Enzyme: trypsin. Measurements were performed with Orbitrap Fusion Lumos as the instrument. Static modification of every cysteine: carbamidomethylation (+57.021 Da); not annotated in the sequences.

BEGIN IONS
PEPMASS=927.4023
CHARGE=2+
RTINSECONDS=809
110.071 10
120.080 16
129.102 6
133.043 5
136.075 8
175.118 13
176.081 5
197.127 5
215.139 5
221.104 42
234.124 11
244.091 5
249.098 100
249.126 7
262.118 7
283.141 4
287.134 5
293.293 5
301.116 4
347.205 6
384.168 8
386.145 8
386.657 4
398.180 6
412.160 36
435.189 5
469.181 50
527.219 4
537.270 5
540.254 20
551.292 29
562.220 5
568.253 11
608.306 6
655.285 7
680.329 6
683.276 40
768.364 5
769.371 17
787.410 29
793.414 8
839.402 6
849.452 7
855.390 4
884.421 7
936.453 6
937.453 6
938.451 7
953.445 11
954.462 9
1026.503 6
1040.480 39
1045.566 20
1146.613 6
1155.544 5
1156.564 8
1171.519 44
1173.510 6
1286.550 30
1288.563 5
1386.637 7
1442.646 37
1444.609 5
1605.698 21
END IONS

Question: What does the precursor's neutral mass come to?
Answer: 1852.790 Da, found by subtracting 1.00728 from the m/z and multiplying the difference by 2.

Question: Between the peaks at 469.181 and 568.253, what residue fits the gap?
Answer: It works out to 99.072, which fits valine (V) (residue mass 99.068).

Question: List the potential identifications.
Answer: (-17.03)-QHYGVDMSCLEGFATR (confidence 0.99)

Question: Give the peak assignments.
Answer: 110.071 imm. H; 120.080 imm. F; 133.043 imm. C(cam); 136.075 imm. Y; 175.118 y1; 221.104 a2; 249.098 b2; 347.205 y3; 384.168 a3; 412.160 b3; 435.189 YGVD internal; 469.181 b4; 540.254 a5; 551.292 y5; 568.253 b5; 655.285 a6; 680.329 y6; 683.276 b6; 793.414 y7; 953.445 y8; 1040.480 y9; 1171.519 y10; 1286.550 y11; 1442.646 y13; 1605.698 y14

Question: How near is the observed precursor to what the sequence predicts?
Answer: The theoretical value, m/z 927.4009, yields a relative error of +1.5 ppm.

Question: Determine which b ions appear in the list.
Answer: b2, b3, b4, b5 and b6.

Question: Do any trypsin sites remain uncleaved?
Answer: Missed sites: 0.